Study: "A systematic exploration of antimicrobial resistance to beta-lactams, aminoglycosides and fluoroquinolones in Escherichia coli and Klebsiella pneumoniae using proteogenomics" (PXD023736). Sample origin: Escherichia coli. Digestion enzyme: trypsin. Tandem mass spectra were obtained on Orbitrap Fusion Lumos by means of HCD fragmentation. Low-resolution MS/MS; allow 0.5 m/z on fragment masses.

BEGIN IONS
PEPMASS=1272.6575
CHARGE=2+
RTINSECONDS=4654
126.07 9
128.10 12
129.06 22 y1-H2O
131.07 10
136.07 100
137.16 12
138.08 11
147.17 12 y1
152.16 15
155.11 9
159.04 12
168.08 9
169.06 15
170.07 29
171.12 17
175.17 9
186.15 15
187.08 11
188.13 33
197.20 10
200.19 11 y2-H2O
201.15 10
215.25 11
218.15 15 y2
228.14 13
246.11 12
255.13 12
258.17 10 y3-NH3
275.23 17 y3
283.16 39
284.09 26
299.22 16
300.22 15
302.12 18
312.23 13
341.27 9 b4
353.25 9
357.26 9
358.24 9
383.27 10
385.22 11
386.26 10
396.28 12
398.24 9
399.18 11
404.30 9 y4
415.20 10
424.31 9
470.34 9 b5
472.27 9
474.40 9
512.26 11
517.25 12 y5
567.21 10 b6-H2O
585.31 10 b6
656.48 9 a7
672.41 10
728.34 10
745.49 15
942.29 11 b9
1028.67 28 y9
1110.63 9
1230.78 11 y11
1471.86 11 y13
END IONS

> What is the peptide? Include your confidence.
LGIGEDVEEMLQSDLRLELEGAK (good, 90%)

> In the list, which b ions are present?
b4, b5, b6 and b9.